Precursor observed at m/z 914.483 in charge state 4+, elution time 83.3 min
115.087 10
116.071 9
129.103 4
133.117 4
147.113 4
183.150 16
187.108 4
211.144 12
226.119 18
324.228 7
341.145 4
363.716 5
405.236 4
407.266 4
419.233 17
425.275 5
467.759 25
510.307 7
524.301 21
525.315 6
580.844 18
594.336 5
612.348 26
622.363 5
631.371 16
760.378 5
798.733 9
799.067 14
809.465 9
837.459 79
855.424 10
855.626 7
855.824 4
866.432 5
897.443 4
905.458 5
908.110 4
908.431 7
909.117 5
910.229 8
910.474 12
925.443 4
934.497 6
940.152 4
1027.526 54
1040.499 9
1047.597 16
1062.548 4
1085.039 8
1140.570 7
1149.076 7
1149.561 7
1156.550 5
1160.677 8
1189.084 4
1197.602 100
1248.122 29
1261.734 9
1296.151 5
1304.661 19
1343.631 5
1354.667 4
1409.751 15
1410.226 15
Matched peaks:
116.071: y(1)
187.108: y(2)
866.432: y(8)
1040.499: y(10)
1027.526: y(19)^2+
1085.039: y(20)^2+
1149.076: y(21)^2+
1197.602: y(22)^2+
798.733: y(22)^3+
1248.122: y(23)^2+
1304.661: y(24)^2+
940.152: y(26)^3+
525.315: b(5)
612.348: b(6)
837.459: b(8)
419.233: b(8)^2+
467.759: b(9)^2+
1047.597: b(10)
524.301: b(10)^2+
1160.677: b(11)
580.844: b(11)^2+
1261.734: b(12)
631.371: b(12)^2+
1189.084: y(22)-NH3^2+
1296.151: y(24)-NH3^2+
594.336: b(6)-H2O
622.363: b(12)-H2O^2+
809.465: a(8)
910.229: precursor-NH3^4+
183.150: int PL-CO
211.144: int PL
226.119: int PQ
324.228: int PLL
341.145: int PQD
425.275: int PLLT
799.067: y(22)^3+ iso1
910.474: precursor-NH3^4+ iso1
Best hit: RPGTLSPQPLLTPQDPAALSFRRN[Deamidated]SSPQPQTQAP
Estimated probability: 0.75
Other contenders: another sequence or form (prob. 0.25)
Neutral mass: 3653.903 Da

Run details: The material is from Mus musculus. Experimental condition: strain: C57BL/10J; extract: SDS lysate, MED FASP LysC and trypsin digest. enzyme=trypsin. Fragmentation by HCD; spectra measured on Q Exactive HF.